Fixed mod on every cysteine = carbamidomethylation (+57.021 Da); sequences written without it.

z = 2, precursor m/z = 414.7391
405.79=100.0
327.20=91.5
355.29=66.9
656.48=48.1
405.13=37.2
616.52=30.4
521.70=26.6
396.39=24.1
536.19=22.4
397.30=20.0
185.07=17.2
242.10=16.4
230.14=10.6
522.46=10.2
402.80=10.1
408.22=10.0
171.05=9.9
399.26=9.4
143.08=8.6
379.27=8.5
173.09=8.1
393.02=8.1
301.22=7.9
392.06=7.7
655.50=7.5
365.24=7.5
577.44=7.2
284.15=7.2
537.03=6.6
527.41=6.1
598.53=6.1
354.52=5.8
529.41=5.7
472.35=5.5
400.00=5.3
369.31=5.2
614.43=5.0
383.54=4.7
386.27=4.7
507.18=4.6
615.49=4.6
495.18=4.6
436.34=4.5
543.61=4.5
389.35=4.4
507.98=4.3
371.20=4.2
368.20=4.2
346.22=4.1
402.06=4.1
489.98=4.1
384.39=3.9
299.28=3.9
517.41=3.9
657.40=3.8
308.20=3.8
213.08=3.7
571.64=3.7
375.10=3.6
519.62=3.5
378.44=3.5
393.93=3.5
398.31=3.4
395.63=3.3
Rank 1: ATGYPIAK(+8)
P(correct): 95%
Mods: a heavy SILAC label on K8 | Elemental formula: C32[13C]6H61N7[15N]2O11 | Calculated mass: 827.4633 Da | Error: +0.5 ppm | Explained intensity: 24% | Taxon: Staphylococcus aureus
Annotated peaks: precursor-H2O²⁺ = 405.79 | y6 = 656.48 | b3 = 230.14 | y7²⁺ = 379.27 | b2 = 173.09 | b4 = 393.02 | y4 = 436.34 | y6 13C = 657.40 | b4-H2O = 375.10

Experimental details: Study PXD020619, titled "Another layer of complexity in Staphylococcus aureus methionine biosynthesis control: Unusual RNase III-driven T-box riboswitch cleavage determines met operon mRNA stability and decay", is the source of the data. The sample analysed here came from Staphylococcus aureus subsp. aureus str. Newman. Proteins were cut into peptides with trypsin. Fragmentation: CID. Fragment masses are of low resolution, good to about 0.5 m/z.